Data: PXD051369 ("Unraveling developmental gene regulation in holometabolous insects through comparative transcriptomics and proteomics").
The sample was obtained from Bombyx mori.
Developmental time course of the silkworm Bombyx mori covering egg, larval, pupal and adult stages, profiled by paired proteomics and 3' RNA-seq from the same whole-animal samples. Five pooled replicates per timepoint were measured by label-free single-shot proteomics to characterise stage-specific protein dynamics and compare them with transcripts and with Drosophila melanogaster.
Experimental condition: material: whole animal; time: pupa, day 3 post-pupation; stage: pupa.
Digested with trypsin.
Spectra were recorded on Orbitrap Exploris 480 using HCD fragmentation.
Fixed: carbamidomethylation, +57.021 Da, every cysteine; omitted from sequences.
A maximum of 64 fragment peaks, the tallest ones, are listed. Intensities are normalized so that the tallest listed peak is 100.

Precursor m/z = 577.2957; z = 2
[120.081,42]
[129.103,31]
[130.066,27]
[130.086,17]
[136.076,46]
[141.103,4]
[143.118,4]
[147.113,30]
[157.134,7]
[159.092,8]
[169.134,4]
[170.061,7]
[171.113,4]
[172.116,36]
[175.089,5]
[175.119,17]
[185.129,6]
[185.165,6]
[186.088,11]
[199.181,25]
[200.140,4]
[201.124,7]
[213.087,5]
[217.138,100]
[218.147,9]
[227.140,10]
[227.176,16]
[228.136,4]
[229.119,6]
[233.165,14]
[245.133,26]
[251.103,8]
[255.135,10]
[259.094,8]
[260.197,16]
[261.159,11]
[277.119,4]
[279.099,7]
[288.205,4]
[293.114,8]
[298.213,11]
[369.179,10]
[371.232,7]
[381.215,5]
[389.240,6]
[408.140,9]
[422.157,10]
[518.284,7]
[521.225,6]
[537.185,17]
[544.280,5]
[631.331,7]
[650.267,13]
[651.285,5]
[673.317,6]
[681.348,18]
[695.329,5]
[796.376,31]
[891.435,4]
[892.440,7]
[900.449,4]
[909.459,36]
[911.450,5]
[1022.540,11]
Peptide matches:
1) MLIDYEEIK (almost certain, 99%)
Modifications: none
Formula: C52H84N10O17S
Explained intensity: 60%
Bond coverage: 8 of 8
Observed mass: 1152.577 Da
Stretches of unproven order: none
Interpreted peaks:
129.103  y1-H2O
130.086  y1-NH3
136.076  imm. Y
147.113  y1
199.181  internal LI-CO
201.124  internal ID-CO
217.138  a2
227.176  internal LI
229.119  internal ID
245.133  b2
251.103  internal DY-CO
259.094  internal EE
260.197  y2
279.099  internal DY
293.114  internal YE
371.232  y3-H2O
389.240  y3
408.140  internal DYE
422.157  internal YEE
518.284  y4
521.225  internal IDYE
537.185  internal DYEE
681.348  y5
796.376  y6
892.440  y7-NH3
909.459  y7
1022.540  y8